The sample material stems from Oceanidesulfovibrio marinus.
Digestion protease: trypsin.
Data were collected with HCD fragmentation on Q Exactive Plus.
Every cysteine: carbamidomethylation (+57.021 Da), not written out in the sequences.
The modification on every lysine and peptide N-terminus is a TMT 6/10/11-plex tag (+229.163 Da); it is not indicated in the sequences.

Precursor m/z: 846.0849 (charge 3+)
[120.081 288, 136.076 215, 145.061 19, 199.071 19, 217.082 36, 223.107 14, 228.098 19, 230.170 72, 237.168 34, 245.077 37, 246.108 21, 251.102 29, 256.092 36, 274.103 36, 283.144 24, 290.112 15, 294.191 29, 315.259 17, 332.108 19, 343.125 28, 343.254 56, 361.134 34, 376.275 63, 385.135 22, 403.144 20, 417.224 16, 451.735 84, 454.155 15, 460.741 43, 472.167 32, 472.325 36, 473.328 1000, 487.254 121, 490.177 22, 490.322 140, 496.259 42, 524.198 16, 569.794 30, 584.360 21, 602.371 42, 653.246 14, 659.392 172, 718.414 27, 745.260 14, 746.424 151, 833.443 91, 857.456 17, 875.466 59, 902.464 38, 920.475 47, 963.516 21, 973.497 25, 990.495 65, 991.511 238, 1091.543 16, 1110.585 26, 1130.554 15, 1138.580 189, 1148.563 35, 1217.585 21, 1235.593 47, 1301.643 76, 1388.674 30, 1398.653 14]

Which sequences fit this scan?
IFPMDSAFYSGTDESGEPK
Reliability: confident, 99%

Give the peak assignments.
120.081 [immonium F]; 136.076 [immonium Y]; 145.061 [int(SG)]; 199.071 [int(TD-H2O)]; 217.082 [int(TD)]; 223.107 [int(YS-CO)]; 228.098 [int(SGT-H2O)]; 230.170 [whole tag]; 237.168 [y2++]; 245.077 [int(DE)]; 246.108 [int(SGT)]; 251.102 [int(YS)]; 256.092 [int(DSA-H2O)]; 274.103 [int(DSA)]; 315.259 [a1+]; 332.108 [int(DES)]; 343.254 [b1+]; 361.134 [int(SGTD)]; 376.275 [y1+]; 403.144 [int(GTDE)]; 473.328 [y2+]; 490.322 [b2+]; 584.360 [y3-H2O+]; 602.371 [y3+]; 659.392 [y4+]; 718.414 [b4+]; 746.424 [y5+]; 833.443 [b5+]; 857.456 [y6-H2O+]; 875.466 [y6+]; 902.464 [b6-H2O+]; 920.475 [b6+]; 963.516 [a7+]; 973.497 [b7-H2O+]; 990.495 [y7+]; 991.511 [b7+]; 1091.543 [y8+]; 1110.585 [a8+]; 1130.554 [y9-H2O+]; 1138.580 [b8+]; 1148.563 [y9+]; 1217.585 [y10-H2O+]; 1235.593 [y10+]; 1301.643 [b9+]; 1388.674 [b10+]; 1398.653 [y11+]

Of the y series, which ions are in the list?
y1, y2, y3, y4, y5, y6, y7, y8, y9, y10 and y11.

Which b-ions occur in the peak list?
b1, b2, b4, b5, b6, b7, b8, b9 and b10.

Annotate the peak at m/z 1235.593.
m/z 1235.593 corresponds to y10+, i.e. the last 10 residues (SGTDESGEPK), charge 1+.

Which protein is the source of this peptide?
ABC transporter substrate-binding protein (DQK91_19555, A0A6P1ZEQ2), residues 152 to 170.